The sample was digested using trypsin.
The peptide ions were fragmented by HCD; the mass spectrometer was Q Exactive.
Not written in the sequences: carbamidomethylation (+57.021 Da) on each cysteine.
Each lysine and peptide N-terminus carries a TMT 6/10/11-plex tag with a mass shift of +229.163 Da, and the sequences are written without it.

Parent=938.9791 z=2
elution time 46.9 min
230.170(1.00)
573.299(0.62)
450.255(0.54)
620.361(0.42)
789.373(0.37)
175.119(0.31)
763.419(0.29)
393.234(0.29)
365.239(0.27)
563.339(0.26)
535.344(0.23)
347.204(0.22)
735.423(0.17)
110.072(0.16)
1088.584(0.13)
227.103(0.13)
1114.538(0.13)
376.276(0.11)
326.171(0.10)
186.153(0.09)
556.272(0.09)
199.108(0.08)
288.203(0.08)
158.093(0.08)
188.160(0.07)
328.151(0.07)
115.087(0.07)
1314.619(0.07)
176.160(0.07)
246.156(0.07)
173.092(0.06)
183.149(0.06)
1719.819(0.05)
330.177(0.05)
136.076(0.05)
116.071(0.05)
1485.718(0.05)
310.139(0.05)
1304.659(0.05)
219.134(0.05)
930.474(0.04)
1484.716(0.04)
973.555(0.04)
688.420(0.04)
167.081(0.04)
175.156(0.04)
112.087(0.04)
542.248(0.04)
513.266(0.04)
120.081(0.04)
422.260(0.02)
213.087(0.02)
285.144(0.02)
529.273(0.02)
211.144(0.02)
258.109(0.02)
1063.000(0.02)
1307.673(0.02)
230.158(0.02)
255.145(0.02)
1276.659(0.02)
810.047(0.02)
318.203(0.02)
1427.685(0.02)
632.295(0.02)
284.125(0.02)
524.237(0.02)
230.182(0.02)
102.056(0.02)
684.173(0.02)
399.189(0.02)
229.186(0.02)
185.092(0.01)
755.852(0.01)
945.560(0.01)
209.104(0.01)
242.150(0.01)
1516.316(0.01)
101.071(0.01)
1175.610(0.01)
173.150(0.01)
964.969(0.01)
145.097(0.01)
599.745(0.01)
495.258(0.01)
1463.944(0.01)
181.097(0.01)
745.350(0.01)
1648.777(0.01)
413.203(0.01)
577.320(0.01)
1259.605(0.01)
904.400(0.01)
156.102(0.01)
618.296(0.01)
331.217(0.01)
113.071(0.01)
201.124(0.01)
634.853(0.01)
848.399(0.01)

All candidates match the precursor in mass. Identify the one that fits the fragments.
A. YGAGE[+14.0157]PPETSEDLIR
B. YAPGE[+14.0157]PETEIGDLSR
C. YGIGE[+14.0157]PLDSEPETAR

Best fit: C
Counting the matched b and y ions gives 6 for A, 4 for B and 18 for C.

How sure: 90%
What each peak is:
ion	m/z
y1	175.119
y2	246.156
y3	347.204
y5	573.299
y7	789.373
y8	904.400
y10	1114.538
y12	1314.619
y14	1484.716
b1	393.234
b2	450.255
b3	563.339
b4	620.361
b5	763.419
b7	973.555
b8	1088.584
b9	1175.610
b10	1304.659
y1-NH3	158.093
y3-NH3	330.177
y5-NH3	556.272
a1	365.239
a2	422.260
a3	535.344
a5	735.423
a7	945.560
a10	1276.659
precursor-NH3++	930.474
TA-CO internal	145.097
TA internal	173.092
PL-CO internal	183.149
EP-CO internal	199.108
PL internal	211.144
EP internal	227.103
PET-H2O internal	310.139
PLD internal	326.171
PET internal	328.151
PETA internal	399.189
PLDS internal	413.203
PLDSE internal	542.248
imm E	102.056
imm R-NH3	112.087
imm Y	136.076
whole tag	230.170
y14 iso1	1485.718